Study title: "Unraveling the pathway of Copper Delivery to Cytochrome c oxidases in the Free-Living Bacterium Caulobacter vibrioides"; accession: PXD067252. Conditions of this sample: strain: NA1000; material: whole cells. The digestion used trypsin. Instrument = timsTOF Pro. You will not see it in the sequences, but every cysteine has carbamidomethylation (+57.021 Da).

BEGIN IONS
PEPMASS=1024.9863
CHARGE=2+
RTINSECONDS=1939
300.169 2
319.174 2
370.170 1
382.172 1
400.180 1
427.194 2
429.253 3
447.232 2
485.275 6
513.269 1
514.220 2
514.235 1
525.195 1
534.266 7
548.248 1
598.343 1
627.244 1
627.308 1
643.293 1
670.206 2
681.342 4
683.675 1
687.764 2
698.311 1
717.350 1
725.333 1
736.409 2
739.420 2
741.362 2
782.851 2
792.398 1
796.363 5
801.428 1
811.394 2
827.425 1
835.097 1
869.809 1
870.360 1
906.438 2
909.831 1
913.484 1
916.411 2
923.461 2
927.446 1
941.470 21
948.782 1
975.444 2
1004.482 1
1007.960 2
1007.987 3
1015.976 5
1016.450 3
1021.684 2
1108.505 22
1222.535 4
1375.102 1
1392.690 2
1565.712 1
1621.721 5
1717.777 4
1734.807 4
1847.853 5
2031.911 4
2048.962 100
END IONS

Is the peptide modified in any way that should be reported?
No, there is none to report.

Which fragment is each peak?
319.174	y3 +GSR
447.232	y4 +Q
534.266	y5 +S
681.342	y6 +F
796.363	y7 +D
1108.505	y10 +PNT
1222.535	y11 +N
782.851	y15^2
1621.721	y16 +G
1734.807	y17 +I
975.444	y19^2 +TN
485.275	b5
827.425	b9
941.470	b10 +N
1717.777	y17-17
916.411	y18-17^2
923.461	b10-18
1015.976	precursor-18^2
2048.962	precursor
400.180	int DGLN
427.194	int NPNT

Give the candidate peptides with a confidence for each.
VTNIGGDGLNPNTDFSQGSR, 99%